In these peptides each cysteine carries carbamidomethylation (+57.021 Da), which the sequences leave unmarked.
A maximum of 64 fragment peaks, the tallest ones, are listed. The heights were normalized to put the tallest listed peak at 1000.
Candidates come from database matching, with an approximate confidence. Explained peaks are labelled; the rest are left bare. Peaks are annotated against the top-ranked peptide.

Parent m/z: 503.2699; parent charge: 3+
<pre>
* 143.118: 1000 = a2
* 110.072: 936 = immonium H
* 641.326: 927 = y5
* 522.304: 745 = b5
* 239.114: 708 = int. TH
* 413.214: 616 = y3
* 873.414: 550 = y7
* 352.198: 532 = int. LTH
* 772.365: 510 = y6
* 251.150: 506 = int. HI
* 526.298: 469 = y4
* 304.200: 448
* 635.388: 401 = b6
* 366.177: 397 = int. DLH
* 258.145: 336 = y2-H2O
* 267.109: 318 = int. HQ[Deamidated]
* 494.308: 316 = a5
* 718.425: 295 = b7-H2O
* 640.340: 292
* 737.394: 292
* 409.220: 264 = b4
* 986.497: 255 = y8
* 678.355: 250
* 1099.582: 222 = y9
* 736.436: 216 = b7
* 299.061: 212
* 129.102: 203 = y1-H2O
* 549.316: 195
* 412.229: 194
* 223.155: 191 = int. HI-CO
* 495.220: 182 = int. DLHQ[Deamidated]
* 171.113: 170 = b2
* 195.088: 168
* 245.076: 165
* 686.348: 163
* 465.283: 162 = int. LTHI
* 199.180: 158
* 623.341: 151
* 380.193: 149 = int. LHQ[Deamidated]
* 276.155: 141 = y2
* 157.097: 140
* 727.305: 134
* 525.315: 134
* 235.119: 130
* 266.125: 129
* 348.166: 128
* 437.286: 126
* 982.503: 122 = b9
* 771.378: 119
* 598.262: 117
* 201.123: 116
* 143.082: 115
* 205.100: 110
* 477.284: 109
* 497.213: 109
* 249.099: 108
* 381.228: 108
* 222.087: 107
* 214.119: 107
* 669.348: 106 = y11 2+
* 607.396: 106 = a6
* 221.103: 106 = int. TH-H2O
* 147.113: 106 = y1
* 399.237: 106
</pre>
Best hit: GLTHIITMDLHQ[Deamidated]K, 50%; alternatively GLTHLITMDLHQ[Deamidated]K, 50%
Mass alone cannot separate the I and L versions.
Precursor neutral mass: 1506.788 Da

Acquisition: This sample is of Homo sapiens origin. Method used for fragmentation: HCD.